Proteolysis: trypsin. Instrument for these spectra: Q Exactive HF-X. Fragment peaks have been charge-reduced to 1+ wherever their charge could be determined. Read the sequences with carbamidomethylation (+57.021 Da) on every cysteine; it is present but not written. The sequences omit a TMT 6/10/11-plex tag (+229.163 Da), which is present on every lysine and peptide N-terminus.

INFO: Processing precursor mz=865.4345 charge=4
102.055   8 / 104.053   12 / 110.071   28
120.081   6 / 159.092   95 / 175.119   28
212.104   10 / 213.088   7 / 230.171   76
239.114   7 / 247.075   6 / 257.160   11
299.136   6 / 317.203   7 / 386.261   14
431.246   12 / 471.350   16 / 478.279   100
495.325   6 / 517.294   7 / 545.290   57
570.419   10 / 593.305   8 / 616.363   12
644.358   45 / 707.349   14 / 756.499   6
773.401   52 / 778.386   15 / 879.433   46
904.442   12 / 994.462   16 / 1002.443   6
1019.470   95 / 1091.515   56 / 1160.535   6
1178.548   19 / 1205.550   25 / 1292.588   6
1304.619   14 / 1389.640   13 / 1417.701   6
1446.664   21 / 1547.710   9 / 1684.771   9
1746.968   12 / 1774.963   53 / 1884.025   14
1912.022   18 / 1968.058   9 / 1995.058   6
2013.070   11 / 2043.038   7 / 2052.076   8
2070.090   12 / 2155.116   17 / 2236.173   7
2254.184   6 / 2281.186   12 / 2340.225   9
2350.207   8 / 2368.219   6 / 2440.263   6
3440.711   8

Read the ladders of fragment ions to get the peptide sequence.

The precursor ion (m/z 865.4345, charge 4+) has a neutral mass of 3457.709 Da.

The y ladder begins at 19.018 (water plus a proton) and is read from the C-terminus:
y1 175.119: +156.101 = R
y ion 478.279: +303.160 = tentatively F + R, order unknown
y ion 593.305: +115.026 = D
y ion 707.349: +114.044 = N
y ion 778.386: +71.037 = A
y ion 879.433: +101.047 = T
y ion 994.462: +115.029 = D
y ion 1091.515: +97.053 = P
y ion 1178.548: +87.033 = S
y ion 1292.588: +114.040 = N
y ion 1389.640: +97.052 = P
y ion 1446.664: +57.024 = G
y ion 1547.710: +101.046 = T
y ion 1684.771: +137.061 = H
y ion 2155.116: +470.345 = tentatively K(+229.16) + L/I, order unknown
y ion 2254.184: +99.068 = V
y ion 2440.263: +186.079 = W
The whole peptide (MH+) lies 1018.45 above the last y ion, matching a gap of unknown composition

b series, reading in from the N-terminus, initial value a proton (1.007):
b1 317.203: +316.196 = S with the terminal +229.16
b2 431.246: +114.043 = N
b3 545.290: +114.044 = N
b4 644.358: +99.068 = V
b5 773.401: +129.043 = E
b6 904.442: +131.041 = M
b7 1019.470: +115.028 = D
b8 1205.550: +186.080 = W
b9 1304.619: +99.069 = V
b10 1417.701: +113.082 = L/I
b11 1774.963: +357.262 = K(+229.16)
b12 1912.022: +137.059 = H
b13 2013.070: +101.048 = T
b14 2070.090: +57.020 = G
b16 2281.186: +211.096 = tentatively N + P, order unknown
b17 2368.219: +87.033 = S

Putting the steps together: SNNVEMDWVLKHTGPNSPDTAND[gap 303.160]R. This is not a full sequence. L = Leu or Ile.

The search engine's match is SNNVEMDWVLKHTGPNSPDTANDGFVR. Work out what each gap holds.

GFV weighs 303.158, for the gap of 303.160.
Whole peptide: calculated 3457.709 Da, measured 3457.709.

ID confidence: very strong
Assignments:
| m/z | ion |
|---|---|
| 478.28 | y4 |
| 159.09 | immonium W |
| 1019.47 | b7 |
| 230.17 | tag ion |
| 545.29 | b3 |
| 1091.52 | y10 |
| 1774.96 | b11 |
| 773.40 | b5 |
| 879.43 | y8 |
| 644.36 | b4 |
| 175.12 | y1 |
| 110.07 | immonium H |
| 1205.55 | b8 |
| 1446.66 | y14 |
| 1178.55 | y11 |
| 1912.02 | b12 |
| 2155.12 | y18 |
| 994.46 | y9 |
| 471.35 | internal-LK |
| 778.39 | y7 |
| 1884.03 | a12 |
| 707.35 | y6 |
| 1304.62 | b9 |
| 1389.64 | y13 |
| 2281.19 | b16 |
| 2070.09 | b14 |
| 904.44 | b6 |
| 431.25 | b2 |
| 616.36 | a4 |
| 104.05 | immonium M |
| 1746.97 | a11 |
| 257.16 | y2-NH3 |
| 2013.07 | b13 |
| 570.42 | internal-VLK |
| 212.10 | internal-PN |
| 1547.71 | y15 |
| 2340.23 | a17 |
| 1684.77 | y16 |
| 2350.21 | b17-H2O |
| 102.06 | immonium E |
| 593.31 | y5 |
| 2052.08 | b14-H2O |
| 317.20 | b1 |
| 239.11 | internal-HT |
| 2236.17 | y19-H2O |
| 213.09 | internal-PD |
| 517.29 | a3 |
| 1417.70 | b10 |
| 120.08 | immonium F |
| 247.08 | internal-MD |
| 2254.18 | y19 |
| 1995.06 | b13-H2O |
| 1292.59 | y12 |
| 2440.26 | y20 |
| 299.14 | internal-PNS |
| 756.50 | internal-WVLK |
| 2368.22 | b17 |
| 495.33 | internal-KH |
| 1002.44 | b7-NH3 |
| 1160.54 | y11-H2O |